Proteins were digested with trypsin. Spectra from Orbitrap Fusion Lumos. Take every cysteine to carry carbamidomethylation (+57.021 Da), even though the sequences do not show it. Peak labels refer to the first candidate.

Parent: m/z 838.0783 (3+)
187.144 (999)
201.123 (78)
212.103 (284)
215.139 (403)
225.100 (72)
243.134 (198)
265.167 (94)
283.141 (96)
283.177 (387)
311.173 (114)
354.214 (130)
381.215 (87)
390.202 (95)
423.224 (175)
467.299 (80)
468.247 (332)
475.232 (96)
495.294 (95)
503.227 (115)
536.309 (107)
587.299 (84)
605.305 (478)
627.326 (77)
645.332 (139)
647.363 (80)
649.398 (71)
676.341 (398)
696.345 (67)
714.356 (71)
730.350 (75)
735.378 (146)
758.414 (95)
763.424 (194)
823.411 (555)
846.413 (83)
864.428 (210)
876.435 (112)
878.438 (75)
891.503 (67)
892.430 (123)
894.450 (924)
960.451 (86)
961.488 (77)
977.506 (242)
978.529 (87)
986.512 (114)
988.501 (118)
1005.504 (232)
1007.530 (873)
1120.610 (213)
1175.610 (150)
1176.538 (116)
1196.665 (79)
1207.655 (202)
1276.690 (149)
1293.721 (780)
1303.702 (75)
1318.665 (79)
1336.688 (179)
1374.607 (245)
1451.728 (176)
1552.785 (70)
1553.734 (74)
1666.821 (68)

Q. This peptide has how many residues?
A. Number of residues: 24.

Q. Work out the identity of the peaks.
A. y3 381.22; y4 468.25; y5 605.31; y6 676.34; y7 823.41; y8 894.45; y9 1007.53; y10 1120.61; y11 1207.66; y12 1336.69; y13 1451.73; y14 1552.79; y15 1666.82; b3 212.10; b4 311.17; b6 495.29; b9 846.41; b10 960.45; b12 1176.54; y5-H2O 587.30; y8-H2O 876.44; y12-H2O 1318.67; b14-H2O 1374.61; a4 283.18; a6 467.30; int. SI 201.12; int. HS 225.10

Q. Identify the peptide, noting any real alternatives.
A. {"GPGVALGM[+15.9949]FNTDESIIAFAHSSFK": "confident"}

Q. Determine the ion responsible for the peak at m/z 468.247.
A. The signal at m/z 468.247 is annotated y4: the last 4 residues (SSFK), charge 1+.

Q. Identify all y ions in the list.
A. y3, y4, y5, y6, y7, y8, y9, y10, y11, y12, y13, y14 and y15.

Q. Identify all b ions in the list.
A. b3, b4, b6, b9, b10 and b12.

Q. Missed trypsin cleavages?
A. None present.